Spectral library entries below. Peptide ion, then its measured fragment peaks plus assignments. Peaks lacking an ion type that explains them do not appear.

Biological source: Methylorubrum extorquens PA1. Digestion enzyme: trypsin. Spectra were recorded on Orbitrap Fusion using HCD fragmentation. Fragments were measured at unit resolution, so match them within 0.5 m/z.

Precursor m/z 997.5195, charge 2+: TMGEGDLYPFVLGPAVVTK
  136.2;5 <imm. Y>
  147.2;7 <y(1)>
  205.2;7 <a(2)>
  231.2;8 <y(2)-NH3>
  233.0;12 <b(2)>
  290.1;15 <b(3)>
  347.1;10 <y(3)>
  573.1;9 <b(6)-H2O>
  591.1;6 <b(6)>
  614.6;28 <y(6)>
  671.5;36 <y(7)>
  672.3;8 <y(7) iso1>
  676.5;8 <a(7)>
  686.3;16 <b(7)-H2O>
  784.5;29 <y(8)>
  785.6;6 <y(8) iso1>
  849.6;14 <b(8)-H2O>
  850.5;7 <b(8)-H2O iso1>
  883.7;7 <y(9)>
  964.5;6 <b(9)>
  1127.8;100 <y(11)>
  1128.8;67 <y(11) iso1>
  1290.8;7 <y(12)>
Match confidence: firm

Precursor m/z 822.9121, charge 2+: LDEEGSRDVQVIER
  175.1;29 <y(1)>
  201.1;13 <a(2)>
  229.2;10 <b(2)>
  358.2;7 <b(3)>
  487.5;14 <b(4)>
  580.2;22 <y(10)^2+>
  644.6;42 <y(5)>
  645.6;10 <y(5) iso1>
  709.4;100 <y(12)^2+>
  743.6;19 <y(6)>
  744.5;12 <y(6) iso1>
  814.9;44 <precursor-NH3^2+>
  858.8;10 <y(7)>
  902.3;9 <b(8)>
Match confidence: firm